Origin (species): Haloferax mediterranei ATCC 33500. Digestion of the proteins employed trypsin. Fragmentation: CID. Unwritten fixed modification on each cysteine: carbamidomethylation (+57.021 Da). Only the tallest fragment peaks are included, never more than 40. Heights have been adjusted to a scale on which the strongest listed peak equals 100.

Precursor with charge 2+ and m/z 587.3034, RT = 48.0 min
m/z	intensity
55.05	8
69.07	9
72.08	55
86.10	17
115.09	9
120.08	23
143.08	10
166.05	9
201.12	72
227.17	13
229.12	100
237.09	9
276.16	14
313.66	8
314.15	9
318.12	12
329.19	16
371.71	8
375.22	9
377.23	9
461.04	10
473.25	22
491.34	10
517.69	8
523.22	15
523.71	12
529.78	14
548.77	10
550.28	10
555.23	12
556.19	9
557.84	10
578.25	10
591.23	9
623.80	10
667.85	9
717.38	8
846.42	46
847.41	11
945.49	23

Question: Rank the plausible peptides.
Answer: DLVEDNLVEK
Probability: 98%
Not ruled out: none

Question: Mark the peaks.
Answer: 229.12: b2 | 201.12: a2 | 72.08: V immonium | 846.42: y7 | 945.49: y8 | 473.25: y8 2+ | 86.10: L/I immonium | 529.78: y9 2+ | 375.22: y3 | 717.38: y6

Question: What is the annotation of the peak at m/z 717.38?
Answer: The peak at m/z 717.38 comes from y6, that is, the last 6 residues (DNLVEK), charge 1+.

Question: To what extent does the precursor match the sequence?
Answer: The error is -0.2 ppm relative to the theoretical m/z of 587.3035.

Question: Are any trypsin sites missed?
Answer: Zero missed sites.

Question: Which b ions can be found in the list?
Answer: b2.